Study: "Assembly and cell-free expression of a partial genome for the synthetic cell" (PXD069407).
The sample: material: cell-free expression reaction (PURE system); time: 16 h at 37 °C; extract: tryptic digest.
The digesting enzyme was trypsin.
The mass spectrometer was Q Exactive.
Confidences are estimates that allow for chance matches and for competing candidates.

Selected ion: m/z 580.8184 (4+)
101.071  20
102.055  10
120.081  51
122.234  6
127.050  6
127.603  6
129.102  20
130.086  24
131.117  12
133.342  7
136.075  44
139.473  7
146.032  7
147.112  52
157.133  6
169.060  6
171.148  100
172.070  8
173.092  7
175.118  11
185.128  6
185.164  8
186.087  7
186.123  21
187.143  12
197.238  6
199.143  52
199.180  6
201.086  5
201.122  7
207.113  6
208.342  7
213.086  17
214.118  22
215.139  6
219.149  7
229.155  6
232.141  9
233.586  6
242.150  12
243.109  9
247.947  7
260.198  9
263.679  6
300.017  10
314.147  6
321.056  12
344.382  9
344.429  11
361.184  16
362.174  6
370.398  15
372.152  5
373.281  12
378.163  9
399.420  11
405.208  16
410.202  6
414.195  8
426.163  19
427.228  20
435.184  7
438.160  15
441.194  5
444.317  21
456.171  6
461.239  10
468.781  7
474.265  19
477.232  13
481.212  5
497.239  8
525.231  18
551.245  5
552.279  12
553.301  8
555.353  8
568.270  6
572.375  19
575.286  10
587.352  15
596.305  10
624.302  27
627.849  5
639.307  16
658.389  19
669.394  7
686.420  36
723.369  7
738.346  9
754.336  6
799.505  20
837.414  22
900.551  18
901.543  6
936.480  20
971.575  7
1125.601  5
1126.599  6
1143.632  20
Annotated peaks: 147.112 [y1]; 260.198 [y2]; 373.281 [y3]; 187.143 [y3^2+]; 444.317 [y4]; 572.375 [y5]; 686.420 [y6]; 799.505 [y7]; 900.551 [y8]; 971.575 [y9]; 1143.632 [y11]; 199.143 [b2]; 477.232 [b4]; 624.302 [b5]; 723.369 [b6]; 837.414 [b7]; 936.480 [b8]; 129.102 [y1-H2O]; 130.086 [y1-NH3]; 555.353 [y5-NH3]; 669.394 [y6-NH3]; 1126.599 [y11-NH3]; 171.148 [a2]; 596.305 [a5]; 157.133 [int(AL-CO)]; 173.092 [int(AT)]; 185.128 [int(AL)]; 186.087 [int(QG)]; 186.123 [int(VN-CO)]; 214.118 [int(VN)]; 215.139 [int(TL)]; 242.150 [int(IQ)]; 243.109 [int(NQ)]; 314.147 [int(NQA)]; 361.184 [int(FVN)]; 372.152 [int(QGDA)]; 378.163 [int(VYD)]; 414.195 [int(IQGD)]; 426.163 [int(YDF)]; 427.228 [int(LNQA)]; 525.231 [int(VYDF)]; 101.071 [Imm-Q]; 120.081 [Imm-F]; 136.075 [Imm-Y]
What it could be:
1) VVYDFVNVIQGDATLNQALIK [confident, 99%]
Mods: none | Calculated monoisotopic mass: 2319.2474 Da | Precursor mass error: -1.3 ppm | Intensity explained: 64% | Backbone bonds with an ion: 16 of 20 | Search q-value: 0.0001 | Source protein: Septum site-determining protein MinD (minD, P0AEZ5) | Order not fixed by the main ion series: Y3-D4, I9-Q10, G11-D12